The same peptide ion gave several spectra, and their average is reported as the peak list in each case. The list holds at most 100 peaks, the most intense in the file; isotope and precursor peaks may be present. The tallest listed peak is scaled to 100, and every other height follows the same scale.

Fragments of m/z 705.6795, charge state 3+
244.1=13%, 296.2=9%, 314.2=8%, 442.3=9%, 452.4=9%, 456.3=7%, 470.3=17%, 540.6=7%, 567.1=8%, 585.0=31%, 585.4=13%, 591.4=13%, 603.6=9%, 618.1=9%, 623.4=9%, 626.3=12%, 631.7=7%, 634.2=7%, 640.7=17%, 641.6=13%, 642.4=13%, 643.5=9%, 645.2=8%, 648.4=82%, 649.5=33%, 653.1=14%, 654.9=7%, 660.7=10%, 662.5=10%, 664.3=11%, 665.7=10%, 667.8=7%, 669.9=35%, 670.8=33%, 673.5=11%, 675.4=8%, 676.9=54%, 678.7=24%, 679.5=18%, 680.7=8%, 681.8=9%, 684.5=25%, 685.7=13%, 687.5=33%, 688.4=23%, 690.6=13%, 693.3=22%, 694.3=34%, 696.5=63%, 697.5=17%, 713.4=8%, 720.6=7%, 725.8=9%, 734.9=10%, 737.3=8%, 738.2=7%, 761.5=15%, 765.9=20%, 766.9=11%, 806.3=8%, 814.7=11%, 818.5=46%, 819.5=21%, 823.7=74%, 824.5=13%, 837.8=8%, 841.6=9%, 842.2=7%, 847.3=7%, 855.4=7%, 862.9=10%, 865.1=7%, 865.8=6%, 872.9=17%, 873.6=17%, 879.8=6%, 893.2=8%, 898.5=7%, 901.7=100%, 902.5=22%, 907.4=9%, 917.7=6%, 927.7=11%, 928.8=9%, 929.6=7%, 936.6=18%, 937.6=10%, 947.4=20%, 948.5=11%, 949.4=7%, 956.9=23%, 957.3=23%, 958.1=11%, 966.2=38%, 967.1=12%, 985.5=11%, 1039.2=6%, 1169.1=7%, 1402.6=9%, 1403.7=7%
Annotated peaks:
mz,ion
244.1,y2
296.2,y5++ or b3-H2O
314.2,b3
470.3,b5 or b9++
585.0,b11++
591.4,y5
648.4,y6
676.9,y19+++
713.4,b7
761.5,y7
765.9,y14++
806.3,b16++
818.5,y8
819.5,y8 isotope
823.7,y15++
872.9,y16++
879.8,b17++
901.7,y17++
936.6,b18++
947.4,y9
948.5,y9 isotope
966.2,y18++
1402.6,y13
1403.7,y13 isotope
Assignment: SPEGVDKPENDEGLGSFLPK, 99%
Modifications: none; Chemical formula: C92H143N23O34; Calculated mass: 2114.0168 Da; Backbone bonds with an ion: 15 of 19

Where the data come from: Source species: Schizosaccharomyces pombe. The fragmentation method was CID. The fragment scans are low resolution (about ±0.5 m/z).